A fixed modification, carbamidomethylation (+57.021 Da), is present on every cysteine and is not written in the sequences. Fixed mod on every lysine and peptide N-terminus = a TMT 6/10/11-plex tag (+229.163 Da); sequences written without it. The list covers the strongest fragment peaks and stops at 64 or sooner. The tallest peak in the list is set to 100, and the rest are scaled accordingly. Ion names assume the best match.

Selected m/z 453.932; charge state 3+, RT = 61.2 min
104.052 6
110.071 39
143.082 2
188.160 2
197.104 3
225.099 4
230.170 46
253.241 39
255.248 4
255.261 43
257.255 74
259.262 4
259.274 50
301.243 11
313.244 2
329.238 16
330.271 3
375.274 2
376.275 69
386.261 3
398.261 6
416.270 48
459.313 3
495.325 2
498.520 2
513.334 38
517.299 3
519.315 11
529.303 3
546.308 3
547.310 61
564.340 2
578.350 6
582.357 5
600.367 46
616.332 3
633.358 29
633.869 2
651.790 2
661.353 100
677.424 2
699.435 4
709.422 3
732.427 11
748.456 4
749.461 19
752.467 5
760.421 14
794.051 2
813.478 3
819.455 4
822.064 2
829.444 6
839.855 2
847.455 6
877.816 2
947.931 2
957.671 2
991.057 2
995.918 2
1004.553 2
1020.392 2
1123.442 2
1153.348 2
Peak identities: 376.28 (y1) | 513.33 (y2) | 600.37 (y3) | 699.44 (y4) | 813.48 (y5) | 329.24 (b1) | 416.27 (b2) | 547.31 (b3) | 661.35 (b4) | 760.42 (b5) | 847.46 (b6) | 495.33 (y2-H2O) | 582.36 (y3-H2O) | 398.26 (b2-H2O) | 529.30 (b3-H2O) | 829.44 (b6-H2O) | 301.24 (a1) | 519.32 (a3) | 633.36 (a4) | 732.43 (a5) | 819.46 (a6) | 197.10 (internal-SH-CO) | 225.10 (internal-SH) | 104.05 (imm M) | 110.07 (imm H) | 230.17 (whole tag)
Suggested sequence: VSMNVSHK
Match confidence: confident, 99%
Other candidates: none found
PTMs: only the fixed ones
Bonds covered: 7 of 7
Protein: Beta/gamma crystallin 'Greek key' domain-containing protein (MGAL_10B016810, A0A8B6BM26)
Location: 260-267
Species: Mytilus galloprovincialis

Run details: The material is from Mytilus galloprovincialis. The enzyme used for digestion was trypsin. The peptides were measured on LTQ Orbitrap Elite.